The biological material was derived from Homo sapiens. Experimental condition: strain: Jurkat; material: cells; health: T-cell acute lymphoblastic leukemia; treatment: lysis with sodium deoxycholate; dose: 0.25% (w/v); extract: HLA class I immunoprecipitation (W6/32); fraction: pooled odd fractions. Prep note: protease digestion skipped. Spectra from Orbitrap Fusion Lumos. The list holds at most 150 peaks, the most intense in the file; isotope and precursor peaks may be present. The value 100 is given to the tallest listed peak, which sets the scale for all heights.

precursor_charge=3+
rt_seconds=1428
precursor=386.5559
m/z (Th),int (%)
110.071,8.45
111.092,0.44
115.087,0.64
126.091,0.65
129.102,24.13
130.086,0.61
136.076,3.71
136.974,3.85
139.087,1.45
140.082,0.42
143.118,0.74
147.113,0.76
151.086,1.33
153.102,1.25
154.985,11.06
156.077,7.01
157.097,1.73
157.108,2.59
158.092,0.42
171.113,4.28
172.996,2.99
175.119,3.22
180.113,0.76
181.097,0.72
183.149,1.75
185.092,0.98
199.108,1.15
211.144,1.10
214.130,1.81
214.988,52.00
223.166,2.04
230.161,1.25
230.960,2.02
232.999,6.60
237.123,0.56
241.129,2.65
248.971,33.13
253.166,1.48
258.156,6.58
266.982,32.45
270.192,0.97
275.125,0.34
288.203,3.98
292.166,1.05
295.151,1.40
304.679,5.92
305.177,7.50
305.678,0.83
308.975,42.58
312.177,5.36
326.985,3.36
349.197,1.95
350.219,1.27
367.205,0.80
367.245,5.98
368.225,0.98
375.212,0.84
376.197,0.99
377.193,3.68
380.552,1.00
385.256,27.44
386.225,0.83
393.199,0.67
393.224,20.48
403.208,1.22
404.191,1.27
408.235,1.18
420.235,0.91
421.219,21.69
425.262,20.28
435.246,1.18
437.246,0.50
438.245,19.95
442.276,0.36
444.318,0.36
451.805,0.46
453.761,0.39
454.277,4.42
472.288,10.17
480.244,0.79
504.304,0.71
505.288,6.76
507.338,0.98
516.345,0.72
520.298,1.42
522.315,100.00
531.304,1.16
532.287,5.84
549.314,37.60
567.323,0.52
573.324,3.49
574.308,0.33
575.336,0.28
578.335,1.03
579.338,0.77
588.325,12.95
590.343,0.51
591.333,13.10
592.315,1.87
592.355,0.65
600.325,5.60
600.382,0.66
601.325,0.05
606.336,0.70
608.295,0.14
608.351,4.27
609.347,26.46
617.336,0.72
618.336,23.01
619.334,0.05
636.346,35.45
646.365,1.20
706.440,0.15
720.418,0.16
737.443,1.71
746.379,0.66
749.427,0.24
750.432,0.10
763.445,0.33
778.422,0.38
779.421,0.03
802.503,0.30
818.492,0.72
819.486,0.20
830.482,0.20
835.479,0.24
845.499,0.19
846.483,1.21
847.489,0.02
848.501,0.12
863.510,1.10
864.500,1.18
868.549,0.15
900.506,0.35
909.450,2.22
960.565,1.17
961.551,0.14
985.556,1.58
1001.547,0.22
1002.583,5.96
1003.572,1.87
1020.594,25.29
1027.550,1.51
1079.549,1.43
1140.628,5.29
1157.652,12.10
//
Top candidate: RTYKSPLRH
Match confidence: very strong, 99%
Modifications: none; Precursor error: -0.6 ppm; Matched intensity: 51%; Observed mass: 1156.646 Da; Order taken from the database: none
Explained peaks: 156.077: y1; 312.177: y2; 425.262: y3; 522.315: y4; 609.347: y5; 305.177: y5(2+); 737.443: y6; 900.506: y7; 1001.547: y8; 258.156: b2; 421.219: b3; 549.314: b4; 636.346: b5; 367.205: b6(2+); 846.483: b7; 1002.583: b8; 295.151: y2-17; 408.235: y3-17; 504.304: y4-18; 505.288: y4-17; 591.333: y5-18; 592.315: y5-17; 720.418: y6-17; 241.129: b2-17; 403.208: b3-18; 404.191: b3-17; 531.304: b4-18; 532.287: b4-17; 618.336: b5-18; 985.556: b8-17; 230.161: a2; 393.224: a3; 608.351: a5; 818.492: a7; 380.552: prec-18(3+); 1157.652: prec; 157.097: internal-SP-28; 183.149: internal-PL-28; 185.092: internal-SP; 211.144: internal-PL; 270.192: internal-LR; 292.166: internal-YK; 367.245: internal-PLR; 454.277: internal-SPLR; 480.244: internal-TYKS; 110.071: imm H; 136.076: imm Y; 305.678: y5(2+)+i; 619.334: b5-18+i; 847.489: b7+i